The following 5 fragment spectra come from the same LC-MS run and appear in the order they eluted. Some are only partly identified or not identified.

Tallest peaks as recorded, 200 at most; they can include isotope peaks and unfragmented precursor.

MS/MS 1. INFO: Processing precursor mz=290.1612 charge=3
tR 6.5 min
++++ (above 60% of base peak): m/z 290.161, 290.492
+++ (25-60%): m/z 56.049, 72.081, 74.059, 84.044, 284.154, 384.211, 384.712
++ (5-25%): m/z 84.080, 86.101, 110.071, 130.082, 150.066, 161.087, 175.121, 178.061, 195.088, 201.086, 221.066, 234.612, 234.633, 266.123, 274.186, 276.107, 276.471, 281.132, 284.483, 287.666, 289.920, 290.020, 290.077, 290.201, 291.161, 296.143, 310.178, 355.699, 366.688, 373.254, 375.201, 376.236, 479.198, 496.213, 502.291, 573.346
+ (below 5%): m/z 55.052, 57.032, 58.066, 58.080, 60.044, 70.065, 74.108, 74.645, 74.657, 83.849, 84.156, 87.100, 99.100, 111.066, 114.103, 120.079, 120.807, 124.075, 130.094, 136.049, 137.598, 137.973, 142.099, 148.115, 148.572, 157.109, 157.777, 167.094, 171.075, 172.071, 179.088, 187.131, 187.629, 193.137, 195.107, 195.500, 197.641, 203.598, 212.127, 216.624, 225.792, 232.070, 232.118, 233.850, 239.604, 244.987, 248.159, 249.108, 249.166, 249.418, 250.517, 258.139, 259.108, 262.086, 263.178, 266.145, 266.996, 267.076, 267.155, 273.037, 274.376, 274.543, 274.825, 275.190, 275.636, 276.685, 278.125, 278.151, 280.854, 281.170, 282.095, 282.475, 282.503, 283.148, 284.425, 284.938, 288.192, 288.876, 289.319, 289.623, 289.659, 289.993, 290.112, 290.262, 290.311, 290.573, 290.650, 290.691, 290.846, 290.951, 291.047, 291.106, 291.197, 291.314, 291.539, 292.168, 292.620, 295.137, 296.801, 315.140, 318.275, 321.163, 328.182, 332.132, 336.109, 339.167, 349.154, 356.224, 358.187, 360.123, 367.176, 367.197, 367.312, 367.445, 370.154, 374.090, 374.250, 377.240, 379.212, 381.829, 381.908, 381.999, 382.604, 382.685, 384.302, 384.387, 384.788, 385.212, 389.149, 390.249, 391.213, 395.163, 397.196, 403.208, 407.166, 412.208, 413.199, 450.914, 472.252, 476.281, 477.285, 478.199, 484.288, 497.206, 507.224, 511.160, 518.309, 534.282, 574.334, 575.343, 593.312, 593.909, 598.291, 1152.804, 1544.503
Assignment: TGHAEVVR (confident, 99%)
Assigned peaks: V immonium at 72.081, a1 at 74.059, E-18 immonium at 84.044, H immonium at 110.071, y2^2 at 137.598, b3^2 at 148.572, y1-18 at 157.109, y1 at 175.121, y3^2 at 187.131, GH internal at 195.088, AE internal at 201.086, b5-18^2 at 239.604, GHA internal at 266.123, y2 at 274.186, b3-18 at 278.125, precursor-18^3 at 284.154, precursor-17^3 at 284.483, precursor^3 at 290.161, y6^2 at 355.699, y3-17 at 356.224, b4 at 367.176, y3 at 373.254, y7-18^2 at 375.201, y7^2 at 384.211, y7^2+i at 384.712, y7^2+2i at 385.212, GHAE internal at 395.163, b5-18 at 478.199, y4-18 at 484.288, b5 at 496.213, y4 at 502.291

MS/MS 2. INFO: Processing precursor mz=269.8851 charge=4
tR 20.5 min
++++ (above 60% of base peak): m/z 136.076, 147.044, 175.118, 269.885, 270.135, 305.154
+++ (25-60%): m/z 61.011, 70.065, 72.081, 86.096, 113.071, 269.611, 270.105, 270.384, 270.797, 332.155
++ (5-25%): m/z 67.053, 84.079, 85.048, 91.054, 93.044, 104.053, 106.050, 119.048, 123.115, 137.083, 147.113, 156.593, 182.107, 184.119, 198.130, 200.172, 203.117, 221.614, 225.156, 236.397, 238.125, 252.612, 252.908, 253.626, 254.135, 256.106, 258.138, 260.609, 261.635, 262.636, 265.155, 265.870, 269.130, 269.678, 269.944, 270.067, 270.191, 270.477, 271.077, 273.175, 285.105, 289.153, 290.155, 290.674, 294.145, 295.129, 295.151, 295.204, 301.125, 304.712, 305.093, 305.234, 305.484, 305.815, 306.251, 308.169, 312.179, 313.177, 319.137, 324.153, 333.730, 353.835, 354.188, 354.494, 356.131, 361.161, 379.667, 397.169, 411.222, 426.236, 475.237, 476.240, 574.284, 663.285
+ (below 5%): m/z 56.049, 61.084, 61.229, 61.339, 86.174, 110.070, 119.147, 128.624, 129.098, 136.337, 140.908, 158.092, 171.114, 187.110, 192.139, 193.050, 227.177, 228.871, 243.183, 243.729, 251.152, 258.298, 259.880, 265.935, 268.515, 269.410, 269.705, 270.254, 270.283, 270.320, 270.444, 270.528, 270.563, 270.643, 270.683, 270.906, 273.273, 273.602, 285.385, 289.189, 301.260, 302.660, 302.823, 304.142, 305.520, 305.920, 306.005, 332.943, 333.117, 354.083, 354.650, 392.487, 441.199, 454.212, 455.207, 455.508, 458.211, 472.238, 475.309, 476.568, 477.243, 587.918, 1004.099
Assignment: YHLGMYHR (fairly confident, 90%)
Assigned peaks: L/I immonium at 86.096, M immonium at 104.053, H immonium at 110.070, Y immonium at 136.076, y2^2 at 156.593, y1-17 at 158.092, y1 at 175.118, y3^2 at 238.125, precursor^4 at 269.885, y4-17^2 at 295.129, y2-17 at 295.151, b2 at 301.125, y7^3 at 305.154, y2 at 312.179, y5^2 at 332.155, y3-17 at 458.211, y3 at 475.237, y3+i at 476.240, y3+2i at 477.243

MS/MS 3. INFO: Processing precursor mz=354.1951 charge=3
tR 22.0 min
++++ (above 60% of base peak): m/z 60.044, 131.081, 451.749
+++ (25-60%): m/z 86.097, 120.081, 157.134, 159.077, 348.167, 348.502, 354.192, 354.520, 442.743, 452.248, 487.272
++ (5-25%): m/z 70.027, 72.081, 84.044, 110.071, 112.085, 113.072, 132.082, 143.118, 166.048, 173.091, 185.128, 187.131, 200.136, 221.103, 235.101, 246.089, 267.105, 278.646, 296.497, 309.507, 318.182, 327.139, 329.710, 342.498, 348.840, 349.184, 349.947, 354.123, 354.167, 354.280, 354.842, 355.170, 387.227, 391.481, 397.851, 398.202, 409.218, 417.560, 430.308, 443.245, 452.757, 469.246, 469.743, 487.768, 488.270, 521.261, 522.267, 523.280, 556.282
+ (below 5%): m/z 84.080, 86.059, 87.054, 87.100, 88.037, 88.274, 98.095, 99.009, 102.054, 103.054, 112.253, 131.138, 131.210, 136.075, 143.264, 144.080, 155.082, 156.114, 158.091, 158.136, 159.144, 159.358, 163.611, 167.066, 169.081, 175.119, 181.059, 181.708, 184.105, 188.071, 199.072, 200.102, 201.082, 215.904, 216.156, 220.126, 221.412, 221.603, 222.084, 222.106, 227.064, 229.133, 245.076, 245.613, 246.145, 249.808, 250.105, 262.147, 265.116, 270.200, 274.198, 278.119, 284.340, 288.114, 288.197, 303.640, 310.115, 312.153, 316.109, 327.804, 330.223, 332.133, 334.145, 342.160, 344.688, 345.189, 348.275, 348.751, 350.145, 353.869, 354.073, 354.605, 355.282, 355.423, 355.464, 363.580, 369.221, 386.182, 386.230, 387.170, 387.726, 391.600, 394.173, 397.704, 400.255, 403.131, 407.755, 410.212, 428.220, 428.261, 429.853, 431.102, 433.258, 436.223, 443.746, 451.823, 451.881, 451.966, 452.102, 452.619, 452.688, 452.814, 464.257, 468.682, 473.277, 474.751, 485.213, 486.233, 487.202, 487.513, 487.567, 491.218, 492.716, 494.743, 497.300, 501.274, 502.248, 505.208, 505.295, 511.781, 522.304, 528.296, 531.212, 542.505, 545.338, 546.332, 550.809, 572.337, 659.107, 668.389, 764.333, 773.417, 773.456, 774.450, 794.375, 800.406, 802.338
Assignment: unassigned

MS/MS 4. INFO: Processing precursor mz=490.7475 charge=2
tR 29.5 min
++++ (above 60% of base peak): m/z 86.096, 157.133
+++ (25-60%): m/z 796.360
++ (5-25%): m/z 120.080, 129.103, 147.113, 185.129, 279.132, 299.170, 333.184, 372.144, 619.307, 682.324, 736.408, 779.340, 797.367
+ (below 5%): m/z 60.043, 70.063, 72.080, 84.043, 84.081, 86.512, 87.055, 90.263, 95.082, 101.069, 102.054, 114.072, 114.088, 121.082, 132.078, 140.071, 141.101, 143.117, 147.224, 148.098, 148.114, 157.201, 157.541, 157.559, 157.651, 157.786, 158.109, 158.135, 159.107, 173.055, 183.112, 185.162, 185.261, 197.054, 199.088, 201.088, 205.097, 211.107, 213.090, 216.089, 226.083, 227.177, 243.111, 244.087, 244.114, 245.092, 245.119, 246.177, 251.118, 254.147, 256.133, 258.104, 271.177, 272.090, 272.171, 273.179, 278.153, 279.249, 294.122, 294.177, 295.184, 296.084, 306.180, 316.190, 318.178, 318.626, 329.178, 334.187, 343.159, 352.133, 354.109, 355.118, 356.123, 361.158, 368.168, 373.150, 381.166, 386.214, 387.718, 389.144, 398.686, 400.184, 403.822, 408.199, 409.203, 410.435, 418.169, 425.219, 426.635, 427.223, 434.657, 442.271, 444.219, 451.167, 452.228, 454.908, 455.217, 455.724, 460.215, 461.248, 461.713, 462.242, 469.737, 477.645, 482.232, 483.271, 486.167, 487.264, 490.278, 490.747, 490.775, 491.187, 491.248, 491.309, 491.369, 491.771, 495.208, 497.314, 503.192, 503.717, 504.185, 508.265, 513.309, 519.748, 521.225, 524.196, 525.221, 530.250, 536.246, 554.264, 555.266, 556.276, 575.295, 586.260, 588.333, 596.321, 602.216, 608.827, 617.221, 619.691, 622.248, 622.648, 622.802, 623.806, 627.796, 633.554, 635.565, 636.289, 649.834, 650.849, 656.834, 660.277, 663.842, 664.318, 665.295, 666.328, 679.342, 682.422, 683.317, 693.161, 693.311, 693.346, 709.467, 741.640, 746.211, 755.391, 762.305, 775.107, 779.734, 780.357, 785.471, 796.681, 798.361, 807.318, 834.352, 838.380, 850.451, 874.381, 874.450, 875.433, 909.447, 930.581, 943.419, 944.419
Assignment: AINQEMFK (confident, 99%)
Assigned peaks: E-18 immonium at 84.043, K-17 immonium at 84.081, L/I immonium at 86.096, N immonium at 87.055, E immonium at 102.054, F immonium at 120.080, y1-18 at 129.103, y1 at 147.113, a2 at 157.133, b2 at 185.129, a3 at 271.177, y2 at 294.177, b3 at 299.170, y6^2 at 398.686, y3-17 at 408.199, y3-17+i at 409.203, y3 at 425.219, b4 at 427.223, precursor-17^2 at 482.232, precursor^2 at 490.747, precursor^2+i at 491.248, NQEM internal at 503.192, y4-18 at 536.246, y4 at 554.264, y4+i at 555.266, b5 at 556.276, y5-18 at 664.318, y5-17 at 665.295, y5 at 682.324, y6-17 at 779.340, y6 at 796.360, y6+i at 797.367, y7 at 909.447

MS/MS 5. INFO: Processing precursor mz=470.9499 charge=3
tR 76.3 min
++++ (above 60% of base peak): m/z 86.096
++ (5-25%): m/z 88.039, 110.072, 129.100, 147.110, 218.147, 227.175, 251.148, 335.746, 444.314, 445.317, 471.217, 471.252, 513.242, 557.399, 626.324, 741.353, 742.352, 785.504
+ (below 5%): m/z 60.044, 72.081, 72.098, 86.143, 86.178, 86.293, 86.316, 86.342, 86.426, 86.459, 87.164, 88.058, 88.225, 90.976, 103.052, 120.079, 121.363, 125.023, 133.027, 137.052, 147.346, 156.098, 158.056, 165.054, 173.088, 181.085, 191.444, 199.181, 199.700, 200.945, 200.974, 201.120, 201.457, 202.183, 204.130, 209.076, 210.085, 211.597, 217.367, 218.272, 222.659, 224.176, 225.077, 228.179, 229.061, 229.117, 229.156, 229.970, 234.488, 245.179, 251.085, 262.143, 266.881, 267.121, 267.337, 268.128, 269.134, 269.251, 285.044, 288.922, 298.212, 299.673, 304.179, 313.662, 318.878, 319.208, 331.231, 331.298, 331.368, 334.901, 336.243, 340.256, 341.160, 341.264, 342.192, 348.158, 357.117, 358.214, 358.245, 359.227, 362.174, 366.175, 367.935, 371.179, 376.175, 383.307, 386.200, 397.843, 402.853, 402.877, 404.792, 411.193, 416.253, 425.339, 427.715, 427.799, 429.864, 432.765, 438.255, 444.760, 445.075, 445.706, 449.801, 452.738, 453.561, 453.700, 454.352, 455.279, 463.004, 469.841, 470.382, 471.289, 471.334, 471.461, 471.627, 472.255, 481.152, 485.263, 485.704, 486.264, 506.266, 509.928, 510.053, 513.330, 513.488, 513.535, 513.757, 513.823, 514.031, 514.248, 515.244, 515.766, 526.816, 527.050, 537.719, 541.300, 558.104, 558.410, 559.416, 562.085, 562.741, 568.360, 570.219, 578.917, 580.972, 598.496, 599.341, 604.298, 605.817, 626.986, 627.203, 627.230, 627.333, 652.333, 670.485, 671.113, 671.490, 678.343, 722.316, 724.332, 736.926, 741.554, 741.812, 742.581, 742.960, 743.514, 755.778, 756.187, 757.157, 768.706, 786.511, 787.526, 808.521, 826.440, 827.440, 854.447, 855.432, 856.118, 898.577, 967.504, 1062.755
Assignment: HLDFLDILLLAK (confident, 99%)
Assigned peaks: L/I immonium at 86.096, D immonium at 88.039, H immonium at 110.072, F immonium at 120.079, y1-18 at 129.100, y1 at 147.110, IL-28 internal at 199.181, y2-17 at 201.120, y2 at 218.147, y4^2 at 222.659, IL internal at 227.175, LD internal at 229.117, b2 at 251.148, LLA internal at 298.212, b5^2 at 313.662, y3 at 331.231, y6^2 at 335.746, ILL internal at 340.256, b3-18 at 348.158, b6-18^2 at 362.174, b3 at 366.175, b6^2 at 371.179, b7^2 at 427.715, y4 at 444.314, y4+i at 445.317, y8^2 at 449.801, LDIL internal at 455.279, b4 at 513.242, y5 at 557.399, b5 at 626.324, y6 at 670.485, b6 at 741.353, b6+i at 742.352, y7 at 785.504, y7+i at 786.511, a7 at 826.440, b7 at 854.447, y8 at 898.577, b8 at 967.504

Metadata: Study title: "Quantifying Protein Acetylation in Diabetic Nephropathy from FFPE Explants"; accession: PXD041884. The sample is from Homo sapiens. Sample conditions: material: kidney explant tissue (formalin-fixed paraffin-embedded); clinical group: non-diabetic control. The protein sample was treated with trypsin for digestion. Peptides were fragmented with CID and the spectra were recorded on 6550 iFunnel Q-TOF LC/MS.